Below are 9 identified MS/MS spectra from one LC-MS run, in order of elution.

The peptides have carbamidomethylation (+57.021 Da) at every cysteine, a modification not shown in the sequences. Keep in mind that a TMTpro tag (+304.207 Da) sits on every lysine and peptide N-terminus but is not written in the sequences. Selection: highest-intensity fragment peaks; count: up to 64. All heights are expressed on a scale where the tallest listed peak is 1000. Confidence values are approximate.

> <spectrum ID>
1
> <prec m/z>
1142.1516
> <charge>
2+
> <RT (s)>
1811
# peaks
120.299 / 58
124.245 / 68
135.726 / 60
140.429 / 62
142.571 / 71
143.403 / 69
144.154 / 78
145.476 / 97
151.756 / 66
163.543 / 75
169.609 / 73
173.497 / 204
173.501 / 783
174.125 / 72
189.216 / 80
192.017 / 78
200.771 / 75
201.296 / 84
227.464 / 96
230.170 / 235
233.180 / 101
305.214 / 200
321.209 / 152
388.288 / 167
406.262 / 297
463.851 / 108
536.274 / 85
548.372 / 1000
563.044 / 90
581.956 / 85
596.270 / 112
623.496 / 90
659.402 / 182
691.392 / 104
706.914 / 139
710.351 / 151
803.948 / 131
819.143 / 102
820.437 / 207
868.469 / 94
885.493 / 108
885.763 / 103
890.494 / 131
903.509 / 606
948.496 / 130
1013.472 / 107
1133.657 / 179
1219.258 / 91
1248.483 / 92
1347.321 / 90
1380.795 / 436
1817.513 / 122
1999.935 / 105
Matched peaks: 548.372 y2 +PK, 903.509 y5 +PEE, 406.262 b1 +T, 691.392 b4 +VGE, 820.437 b5 +E, 948.496 b6 +Q, 1380.795 b7 +K, 803.948 b9^2 +PE, 868.469 b10^2 +E, 659.402 y3-H2O, 885.493 y5-H2O, 305.214 intact tag
Peptide call: TVGEEQKPEEPK
P(correct): 99%
Not ruled out: n/a
Mods: only the fixed ones | Molecular formula: C82[13C]21H170N18[15N]6O32 | Error: -2.3 ppm | Order not shown by the fragments: V2-E4, P8-E9, P11-K12

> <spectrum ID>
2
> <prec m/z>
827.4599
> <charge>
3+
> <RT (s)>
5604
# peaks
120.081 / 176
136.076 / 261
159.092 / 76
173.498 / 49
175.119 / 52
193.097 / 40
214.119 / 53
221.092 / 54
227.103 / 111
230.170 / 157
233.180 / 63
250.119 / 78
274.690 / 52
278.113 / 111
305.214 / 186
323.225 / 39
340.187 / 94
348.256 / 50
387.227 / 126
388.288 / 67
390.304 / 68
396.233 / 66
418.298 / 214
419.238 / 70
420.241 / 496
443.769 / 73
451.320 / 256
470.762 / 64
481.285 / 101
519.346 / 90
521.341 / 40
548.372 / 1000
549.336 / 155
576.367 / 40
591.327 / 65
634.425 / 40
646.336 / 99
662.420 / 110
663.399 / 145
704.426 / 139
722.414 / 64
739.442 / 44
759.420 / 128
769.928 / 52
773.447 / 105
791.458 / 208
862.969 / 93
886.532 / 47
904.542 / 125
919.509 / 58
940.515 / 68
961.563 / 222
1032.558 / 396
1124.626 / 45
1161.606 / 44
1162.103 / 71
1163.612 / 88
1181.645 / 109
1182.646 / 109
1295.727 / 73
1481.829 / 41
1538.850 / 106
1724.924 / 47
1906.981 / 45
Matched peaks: 451.320 y1 +K, 548.372 y2 +P, 274.690 y2^2, 663.399 y3 +D, 418.298 b1 +I, 519.346 b2 +T, 576.367 b3 +G, 704.426 b4 +Q, 791.458 b5 +S, 904.542 b6 +L, 961.563 b7 +G, 1124.626 b8 +Y, 1181.645 b9 +G, 773.447 b5-H2O, 886.532 b6-H2O, 390.304 a1, 193.097 int. GY-CO, 214.119 int. VN, 221.092 int. GY, 250.119 int. NY-CO, 278.113 int. NY, 120.081 immonium F, 136.076 immonium Y, 305.214 intact tag, 1182.646 b9 isotope
Peptide call: ITGQSLGYGFVNYIDPK
P(correct): 99%
Not ruled out: n/a
Mods: only the fixed ones | Molecular formula: C103[13C]14H180N22[15N]4O32 | Error: -1.2 ppm | Order not shown by the fragments: F10-I14

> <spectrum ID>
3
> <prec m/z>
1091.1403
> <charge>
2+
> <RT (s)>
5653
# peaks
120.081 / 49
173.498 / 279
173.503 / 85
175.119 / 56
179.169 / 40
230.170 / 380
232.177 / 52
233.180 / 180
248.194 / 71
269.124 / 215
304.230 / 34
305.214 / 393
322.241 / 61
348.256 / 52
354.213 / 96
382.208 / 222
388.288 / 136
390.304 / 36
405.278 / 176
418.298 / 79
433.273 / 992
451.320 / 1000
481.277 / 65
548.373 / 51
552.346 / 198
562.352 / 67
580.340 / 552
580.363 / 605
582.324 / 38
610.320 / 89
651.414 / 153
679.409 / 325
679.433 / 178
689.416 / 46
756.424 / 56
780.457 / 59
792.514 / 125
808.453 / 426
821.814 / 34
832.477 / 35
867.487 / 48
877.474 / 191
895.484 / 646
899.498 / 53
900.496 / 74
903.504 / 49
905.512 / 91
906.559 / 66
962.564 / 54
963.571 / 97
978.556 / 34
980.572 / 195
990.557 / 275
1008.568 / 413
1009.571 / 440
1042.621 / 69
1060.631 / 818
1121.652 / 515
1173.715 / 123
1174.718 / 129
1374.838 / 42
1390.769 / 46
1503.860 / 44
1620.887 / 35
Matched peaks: 451.320 y1 +K, 580.363 y2 +E, 679.433 y3 +V, 792.514 y4 +L, 906.559 y5 +N, 963.571 y6 +G, 1060.631 y7 +P, 1173.715 y8 +L, 433.273 b1 +Q, 580.340 b2 +F, 679.409 b3 +V, 808.453 b4 +E, 895.484 b5 +S, 1008.568 b6 +L, 1121.652 b7 +L, 562.352 y2-H2O, 1042.621 y7-H2O, 877.474 b5-H2O, 990.557 b6-H2O, 405.278 a1, 552.346 a2, 651.414 a3, 780.457 a4, 867.487 a5, 980.572 a6, 269.124 int. PGN, 382.208 int. LPGN, 481.277 int. PGNLV, 610.320 int. PGNLVE, 120.081 immonium F, 305.214 intact tag, 1009.571 b6 isotope, 1174.718 y8 isotope
Peptide call: QFVESLLPGNLVEK
P(correct): 99%
Not ruled out: n/a
Mods: only the fixed ones | Molecular formula: C88[13C]14H167N19[15N]4O28 | Error: -1.9 ppm | Order not shown by the fragments: none

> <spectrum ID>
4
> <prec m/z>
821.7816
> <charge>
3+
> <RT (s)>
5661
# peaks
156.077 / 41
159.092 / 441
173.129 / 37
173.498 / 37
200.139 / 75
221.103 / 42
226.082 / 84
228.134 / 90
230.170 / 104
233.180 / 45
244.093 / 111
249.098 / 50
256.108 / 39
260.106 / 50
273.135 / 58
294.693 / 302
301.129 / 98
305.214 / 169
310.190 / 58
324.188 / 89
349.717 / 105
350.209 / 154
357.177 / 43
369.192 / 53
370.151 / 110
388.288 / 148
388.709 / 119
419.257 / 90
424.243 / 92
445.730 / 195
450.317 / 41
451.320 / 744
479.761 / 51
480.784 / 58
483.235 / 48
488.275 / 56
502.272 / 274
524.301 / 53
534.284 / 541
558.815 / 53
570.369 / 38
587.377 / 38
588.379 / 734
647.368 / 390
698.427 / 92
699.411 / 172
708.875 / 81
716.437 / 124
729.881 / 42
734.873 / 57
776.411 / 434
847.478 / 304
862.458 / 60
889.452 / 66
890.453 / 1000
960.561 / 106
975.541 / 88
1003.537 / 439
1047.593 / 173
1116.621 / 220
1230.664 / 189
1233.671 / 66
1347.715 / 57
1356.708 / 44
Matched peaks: 451.320 y1 +K, 588.379 y2 +H, 294.693 y2^2, 716.437 y3 +Q, 847.478 y4 +M, 424.243 y4^2, 960.561 y5 +I, 480.784 y5^2, 1047.593 y6 +S, 524.301 y6^2, 1233.671 y7 +W, 1347.715 y8 +N, 419.257 b1 +N, 534.284 b2 +D, 647.368 b3 +I, 776.411 b4 +E, 890.453 b5 +N, 1003.537 b6 +I, 1116.621 b7 +L, 1230.664 b8 +N, 570.369 y2-H2O, 698.427 y3-H2O, 699.411 y3-NH3, 350.209 y3-NH3^2, 862.458 a5, 975.541 a6, 200.139 int. NI-CO, 226.082 int. EN-H2O, 228.134 int. NI, 244.093 int. EN, 260.106 int. MQ, 273.135 int. NW-CO, 301.129 int. NW, 357.177 int. IEN, 159.092 immonium W, 305.214 intact tag
Peptide call: NDIENILNWSIMQHK
P(correct): 99%
Not ruled out: n/a
Mods: only the fixed ones | Molecular formula: C97[13C]14H177N25[15N]4O31S | Error: -0.3 ppm | Order not shown by the fragments: none

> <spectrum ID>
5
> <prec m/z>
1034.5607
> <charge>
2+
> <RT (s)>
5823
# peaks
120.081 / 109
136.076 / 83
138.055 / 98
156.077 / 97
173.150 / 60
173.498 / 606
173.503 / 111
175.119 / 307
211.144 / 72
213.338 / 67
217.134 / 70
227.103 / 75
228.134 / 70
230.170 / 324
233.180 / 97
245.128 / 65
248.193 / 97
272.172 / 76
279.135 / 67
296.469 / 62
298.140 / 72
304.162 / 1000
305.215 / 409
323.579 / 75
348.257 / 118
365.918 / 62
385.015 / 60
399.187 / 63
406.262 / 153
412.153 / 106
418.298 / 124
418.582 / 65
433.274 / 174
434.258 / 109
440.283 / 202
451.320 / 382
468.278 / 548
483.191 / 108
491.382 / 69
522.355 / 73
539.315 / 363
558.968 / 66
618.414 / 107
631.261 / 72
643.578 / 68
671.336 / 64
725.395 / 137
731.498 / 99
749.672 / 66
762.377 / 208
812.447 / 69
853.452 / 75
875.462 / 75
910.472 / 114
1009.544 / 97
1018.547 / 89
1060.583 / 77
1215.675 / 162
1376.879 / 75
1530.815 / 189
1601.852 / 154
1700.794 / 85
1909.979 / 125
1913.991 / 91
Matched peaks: 175.119 y1 +R, 304.162 y2 +E, 762.377 y6, 875.462 y7 +L, 1215.675 y11, 468.278 b1 +Y, 539.315 b2 +A, 725.395 b3 +W, 853.452 b4 +Q, 910.472 b5 +G, 1009.544 b6 +V, 440.283 a1, 228.134 int. GVA, 120.081 immonium F, 136.076 immonium Y, 305.215 intact tag
Peptide call: YAWQGVALLPFVDER
P(correct): 99%
Not ruled out: n/a
Mods: only the fixed ones | Molecular formula: C92[13C]7H147N21[15N]2O25 | Error: -2.2 ppm | Order not shown by the fragments: A7-L8, P10-D13

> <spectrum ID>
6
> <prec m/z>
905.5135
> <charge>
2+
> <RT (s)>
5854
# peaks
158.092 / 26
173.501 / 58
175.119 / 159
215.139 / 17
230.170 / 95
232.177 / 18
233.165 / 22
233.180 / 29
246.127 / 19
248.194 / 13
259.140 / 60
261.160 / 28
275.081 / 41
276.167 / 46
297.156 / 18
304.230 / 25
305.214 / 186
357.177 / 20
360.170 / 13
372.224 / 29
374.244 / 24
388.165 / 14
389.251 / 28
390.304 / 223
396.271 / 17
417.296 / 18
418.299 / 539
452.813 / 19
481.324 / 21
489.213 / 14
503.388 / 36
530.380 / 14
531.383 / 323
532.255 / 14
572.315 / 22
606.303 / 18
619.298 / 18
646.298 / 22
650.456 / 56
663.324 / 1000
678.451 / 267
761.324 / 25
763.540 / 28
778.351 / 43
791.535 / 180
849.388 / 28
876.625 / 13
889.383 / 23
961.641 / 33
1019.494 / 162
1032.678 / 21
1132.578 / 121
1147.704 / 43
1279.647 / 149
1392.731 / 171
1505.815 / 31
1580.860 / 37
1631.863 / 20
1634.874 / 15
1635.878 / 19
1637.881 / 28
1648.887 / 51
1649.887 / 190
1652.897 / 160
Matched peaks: 175.119 y1 +R, 276.167 y2 +T, 389.251 y3 +I, 606.303 y5 +GC, 663.324 y6 +G, 778.351 y7 +D, 849.388 y8 +A, 1019.494 y10 +LG, 1132.578 y11 +L, 1279.647 y12 +F, 1392.731 y13 +L, 418.299 b1 +L, 531.383 b2 +L, 678.451 b3 +F, 791.535 b4 +L, 961.641 b6 +LG, 1032.678 b7 +A, 1147.704 b8 +D, 158.092 y1-NH3, 259.140 y2-NH3, 372.224 y3-NH3, 532.255 y4-NH3, 646.298 y6-NH3, 761.324 y7-NH3, 889.383 y9-NH3, 390.304 a1, 503.388 a2, 650.456 a3, 763.540 a4, 215.139 int. IT, 233.165 int. LF-CO, 261.160 int. LF, 275.081 int. GGC, 357.177 int. LGAD, 374.244 int. LFL, 388.165 int. GGCI, 305.214 intact tag
Peptide call: LLFLLGADGGCITR
P(correct): 99%
Not ruled out: n/a
Mods: only the fixed ones | Molecular formula: C75[13C]7H137N19[15N]2O22S | Error: -1.0 ppm | Order not shown by the fragments: L5-G6, G10-C11

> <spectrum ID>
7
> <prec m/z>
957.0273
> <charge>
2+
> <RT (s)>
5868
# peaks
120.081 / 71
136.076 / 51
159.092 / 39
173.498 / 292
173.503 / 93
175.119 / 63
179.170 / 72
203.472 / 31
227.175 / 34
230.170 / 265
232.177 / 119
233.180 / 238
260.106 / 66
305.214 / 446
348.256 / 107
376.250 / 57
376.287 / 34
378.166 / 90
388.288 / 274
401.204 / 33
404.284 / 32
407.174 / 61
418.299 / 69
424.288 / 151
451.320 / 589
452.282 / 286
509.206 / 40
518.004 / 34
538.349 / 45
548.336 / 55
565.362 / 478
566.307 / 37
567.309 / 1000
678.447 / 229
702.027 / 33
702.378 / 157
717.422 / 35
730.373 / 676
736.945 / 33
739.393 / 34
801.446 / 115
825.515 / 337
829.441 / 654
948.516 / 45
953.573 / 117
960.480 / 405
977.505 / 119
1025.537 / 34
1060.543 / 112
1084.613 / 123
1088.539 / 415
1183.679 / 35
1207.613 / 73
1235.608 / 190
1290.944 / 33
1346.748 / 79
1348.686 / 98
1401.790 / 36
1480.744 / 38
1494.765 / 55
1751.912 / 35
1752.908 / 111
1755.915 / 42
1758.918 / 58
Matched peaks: 451.320 y1 +K, 565.362 y2 +N, 678.447 y3 +L, 825.515 y4 +F, 953.573 y5 +Q, 1084.613 y6 +M, 1183.679 y7 +V, 1346.748 y8 +Y, 452.282 b1 +F, 567.309 b2 +D, 730.373 b3 +Y, 829.441 b4 +V, 960.480 b5 +M, 1088.539 b6 +Q, 1235.608 b7 +F, 1348.686 b8 +L, 548.336 y2-NH3, 424.288 a1, 702.378 a3, 801.446 a4, 1060.543 a6, 1207.613 a7, 948.516 parent-NH3^2, 260.106 int. MQ, 378.166 int. DYV, 407.174 int. MQF, 509.206 int. DYVM, 120.081 immonium F, 136.076 immonium Y, 305.214 intact tag
Peptide call: FDYVMQFLNK
P(correct): 99%
Not ruled out: n/a
Mods: only the fixed ones | Molecular formula: C78[13C]14H139N15[15N]4O22S | Error: -0.7 ppm | Order not shown by the fragments: none

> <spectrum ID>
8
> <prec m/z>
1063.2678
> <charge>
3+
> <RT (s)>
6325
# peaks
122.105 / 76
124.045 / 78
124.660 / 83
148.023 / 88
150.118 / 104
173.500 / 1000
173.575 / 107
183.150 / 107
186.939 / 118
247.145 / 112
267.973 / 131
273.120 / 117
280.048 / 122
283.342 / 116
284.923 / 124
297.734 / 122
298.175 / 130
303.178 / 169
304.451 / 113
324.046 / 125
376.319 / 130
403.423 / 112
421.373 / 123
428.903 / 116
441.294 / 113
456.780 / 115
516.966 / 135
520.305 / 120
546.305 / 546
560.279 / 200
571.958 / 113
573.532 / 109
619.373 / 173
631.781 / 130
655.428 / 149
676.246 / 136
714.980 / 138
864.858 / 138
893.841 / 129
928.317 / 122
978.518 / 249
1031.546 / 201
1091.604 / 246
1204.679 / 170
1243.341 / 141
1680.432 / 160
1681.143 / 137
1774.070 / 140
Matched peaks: 303.178 y2 +QR, 560.279 y5 +GAE, 1031.546 y10, 520.305 b3 +SGA, 619.373 b4 +V, 978.518 b8, 1091.604 b9 +I, 1204.679 b10 +L
Peptide call: SGAVSTGNILLSPLSVATALSALSLGAEQR
P(correct): 90%
Not ruled out: n/a
Mods: only the fixed ones | Molecular formula: C132[13C]7H240N36[15N]2O46 | Error: +1.0 ppm | Order not shown by the fragments: S1-A3, S5-N8, L11-L20, S21-L25, G26-E28, Q29-R30

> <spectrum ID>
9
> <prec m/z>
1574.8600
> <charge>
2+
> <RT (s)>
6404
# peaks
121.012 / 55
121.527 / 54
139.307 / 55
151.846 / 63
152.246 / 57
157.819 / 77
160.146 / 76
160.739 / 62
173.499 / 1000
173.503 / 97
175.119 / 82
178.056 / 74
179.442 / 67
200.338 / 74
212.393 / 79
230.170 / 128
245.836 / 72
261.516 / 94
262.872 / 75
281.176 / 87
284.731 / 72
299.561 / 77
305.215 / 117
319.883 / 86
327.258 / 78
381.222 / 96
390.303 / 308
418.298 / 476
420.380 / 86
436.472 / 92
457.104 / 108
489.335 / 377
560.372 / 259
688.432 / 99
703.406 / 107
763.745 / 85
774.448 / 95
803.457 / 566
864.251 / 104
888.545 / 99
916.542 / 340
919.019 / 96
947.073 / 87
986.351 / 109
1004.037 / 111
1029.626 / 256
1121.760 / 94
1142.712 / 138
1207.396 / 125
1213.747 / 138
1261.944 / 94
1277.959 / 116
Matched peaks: 175.119 y1 +R, 703.406 y7, 774.448 y8 +A, 418.298 b1 +I, 489.335 b2 +A, 560.372 b3 +A, 688.432 b4 +Q, 803.457 b5 +D, 916.542 b6 +L, 1029.626 b7 +L, 1142.712 b8 +L, 1213.747 b9 +A, 390.303 a1, 888.545 a6, 305.215 intact tag
Peptide call: IAAQDLLLAVATDFQNESAVALATAATR
P(correct): 90%
Not ruled out: n/a
Mods: only the fixed ones | Molecular formula: C132[13C]7H231N35[15N]2O45 | Error: -1.5 ppm | Order not shown by the fragments: V10-V20, L22-T27

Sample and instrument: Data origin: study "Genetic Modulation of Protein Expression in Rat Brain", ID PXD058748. The biological material was derived from Rattus norvegicus. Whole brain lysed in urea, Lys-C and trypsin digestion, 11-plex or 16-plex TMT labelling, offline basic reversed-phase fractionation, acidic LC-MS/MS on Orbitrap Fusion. Sample conditions: material: whole brain. Digestion of the proteins employed trypsin. MS2 spectra: HCD, acquired on Orbitrap Fusion.